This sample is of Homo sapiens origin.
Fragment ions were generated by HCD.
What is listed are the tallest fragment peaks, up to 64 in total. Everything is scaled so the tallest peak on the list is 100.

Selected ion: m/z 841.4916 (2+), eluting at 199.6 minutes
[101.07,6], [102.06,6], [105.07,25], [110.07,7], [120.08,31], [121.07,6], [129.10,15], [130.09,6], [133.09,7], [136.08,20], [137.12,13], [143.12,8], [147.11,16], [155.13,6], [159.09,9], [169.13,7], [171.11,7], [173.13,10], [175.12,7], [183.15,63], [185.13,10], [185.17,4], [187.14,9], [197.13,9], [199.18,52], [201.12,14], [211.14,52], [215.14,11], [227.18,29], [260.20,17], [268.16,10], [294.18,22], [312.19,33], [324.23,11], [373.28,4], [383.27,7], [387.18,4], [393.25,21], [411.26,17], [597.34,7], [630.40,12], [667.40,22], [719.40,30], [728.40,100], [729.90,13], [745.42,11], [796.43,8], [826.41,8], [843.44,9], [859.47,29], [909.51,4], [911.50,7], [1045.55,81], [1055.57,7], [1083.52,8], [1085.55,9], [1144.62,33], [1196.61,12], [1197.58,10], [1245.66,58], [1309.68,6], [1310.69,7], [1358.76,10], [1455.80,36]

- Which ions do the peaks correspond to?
  129.10 (y1-18); 130.09 (y1-17); 147.11 (y1); 159.09 (imm W); 173.13 (int(TV-28)); 183.15 (int(IP-28)); 185.13 (int(AI)); 187.14 (int(LT-28)); 197.13 (int(LT-18)); 199.18 (a2); 201.12 (int(TV)); 211.14 (int(IP)); 215.14 (int(LT)); 227.18 (b2); 260.20 (y2); 294.18 (int(PLT-18)); 312.19 (int(PLT)); 324.23 (b3); 373.28 (y3); 411.26 (int(PLTV)); 597.34 (int(PLTVW)); 630.40 (y5); 719.40 (y12-18^2); 728.40 (y12^2); 745.42 (y6); 859.47 (y7); 1045.55 (y8); 1144.62 (y9); 1245.66 (y10); 1309.68 (b11); 1310.69 (b11+i); 1358.76 (y11); 1455.80 (y12)

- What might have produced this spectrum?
  1) IIPLTVWNDWAIIK (prob. 99%)

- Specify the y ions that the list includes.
  y1, y2, y3, y5, y6, y7, y8, y9, y10, y11 and y12.